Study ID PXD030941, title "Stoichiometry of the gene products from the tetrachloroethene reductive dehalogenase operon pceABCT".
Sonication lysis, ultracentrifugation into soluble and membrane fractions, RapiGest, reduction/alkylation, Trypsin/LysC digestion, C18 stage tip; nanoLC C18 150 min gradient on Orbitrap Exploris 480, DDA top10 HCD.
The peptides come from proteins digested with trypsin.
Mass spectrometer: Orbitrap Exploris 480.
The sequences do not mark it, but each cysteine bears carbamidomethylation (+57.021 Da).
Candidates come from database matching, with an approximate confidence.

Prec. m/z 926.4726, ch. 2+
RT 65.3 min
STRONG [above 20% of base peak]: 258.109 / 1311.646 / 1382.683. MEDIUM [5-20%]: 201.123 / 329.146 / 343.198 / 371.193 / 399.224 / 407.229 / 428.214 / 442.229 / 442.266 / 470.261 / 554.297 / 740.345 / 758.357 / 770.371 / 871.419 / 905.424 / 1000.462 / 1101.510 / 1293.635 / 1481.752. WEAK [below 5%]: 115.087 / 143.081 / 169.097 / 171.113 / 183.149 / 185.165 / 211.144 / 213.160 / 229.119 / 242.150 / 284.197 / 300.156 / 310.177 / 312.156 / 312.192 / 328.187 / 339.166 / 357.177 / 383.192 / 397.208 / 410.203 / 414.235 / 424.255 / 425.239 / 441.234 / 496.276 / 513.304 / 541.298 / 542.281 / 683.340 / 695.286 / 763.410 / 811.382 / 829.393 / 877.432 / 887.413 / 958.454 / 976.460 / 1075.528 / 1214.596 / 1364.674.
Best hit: AADIVAPITETSEFPYK
ID confidence: 99%
Modified residues: none
Bonds covered: 14 of 16
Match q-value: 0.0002
Neutral mass: 1850.931 Da
Specificity: one end was not made by the enzyme
Order taken from the database: Y16-K17
Marked peaks: 115.09 a2 | 143.08 b2 | 169.10 internal AP | 171.11 internal VA | 183.15 internal PI-CO | 185.17 internal IV-CO | 201.12 internal DI-CO | 211.14 internal PI | 213.16 internal IV | 229.12 internal DI | 258.11 b3 | 284.20 internal IVA | 300.16 internal ADI | 310.18 y2 | 312.19 internal PIT | 328.19 internal DIV | 343.20 a4 | 371.19 b4 | 399.22 internal ADIV | 407.23 y3 | 441.23 internal PITE | 442.27 a5 | 470.26 b5 | 513.30 a6 | 541.30 b6 | 542.28 internal PITET | 554.30 y4 | 683.34 y5 | 770.37 y6 | 871.42 y7 | 1000.46 y8 | 1101.51 y9 | 1214.60 y10 | 1293.64 y11-H2O | 1311.65 y11 | 1364.67 y12-H2O | 1382.68 y12 | 1481.75 y13